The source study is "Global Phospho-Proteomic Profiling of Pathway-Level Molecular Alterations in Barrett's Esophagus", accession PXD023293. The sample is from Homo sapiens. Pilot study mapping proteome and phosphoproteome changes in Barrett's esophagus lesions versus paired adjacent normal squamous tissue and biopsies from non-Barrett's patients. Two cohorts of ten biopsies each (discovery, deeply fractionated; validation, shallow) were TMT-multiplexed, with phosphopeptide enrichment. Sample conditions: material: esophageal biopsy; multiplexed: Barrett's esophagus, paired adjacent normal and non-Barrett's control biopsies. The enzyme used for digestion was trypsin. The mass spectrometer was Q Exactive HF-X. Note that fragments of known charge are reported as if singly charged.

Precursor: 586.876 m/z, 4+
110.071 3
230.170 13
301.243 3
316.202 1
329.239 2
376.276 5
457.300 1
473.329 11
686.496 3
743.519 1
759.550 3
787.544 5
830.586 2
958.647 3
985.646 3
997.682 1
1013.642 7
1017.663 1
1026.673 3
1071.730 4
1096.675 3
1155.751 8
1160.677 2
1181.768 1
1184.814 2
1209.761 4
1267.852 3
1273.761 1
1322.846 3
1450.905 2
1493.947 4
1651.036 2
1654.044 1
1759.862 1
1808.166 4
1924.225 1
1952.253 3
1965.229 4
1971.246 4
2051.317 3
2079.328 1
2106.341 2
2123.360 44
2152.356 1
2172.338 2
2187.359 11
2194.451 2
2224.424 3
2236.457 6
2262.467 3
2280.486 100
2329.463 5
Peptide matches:
1) [TMT6plex]-VK[TMT6plex]TPEM[Oxidation]IIQK[TMT6plex]PK[TMT6plex] (99%)
PTMs: a TMT 6/10/11-plex tag on the N-terminus, a TMT 6/10/11-plex tag on K2, oxidation on M6, a TMT 6/10/11-plex tag on K10 and a TMT 6/10/11-plex tag on K12; Intensity explained: 30%; Cleavages seen: 10 of 11; Protein's organism: Homo sapiens; Observed mass: 2343.475 Da
Identified fragments: {"cleaved tag": 230.170, "a1": 301.243, "b1": 329.239, "y1": 376.276, "y2": 473.329, "b2": 686.496, "a3": 759.550, "b3": 787.544, "y3": 830.586, "y4": 958.647, "a5": 985.646, "b5": 1013.642, "y5": 1071.730, "b6-CH4SO": 1096.675, "b6": 1160.677, "y6": 1184.814, "b7-CH4SO": 1209.761, "y7-CH4SO": 1267.852, "b7": 1273.761, "b8-CH4SO": 1322.846, "b9-CH4SO": 1450.905, "y9-CH4SO": 1493.947, "b10-CH4SO": 1808.166, "y11-CH4SO": 1952.253}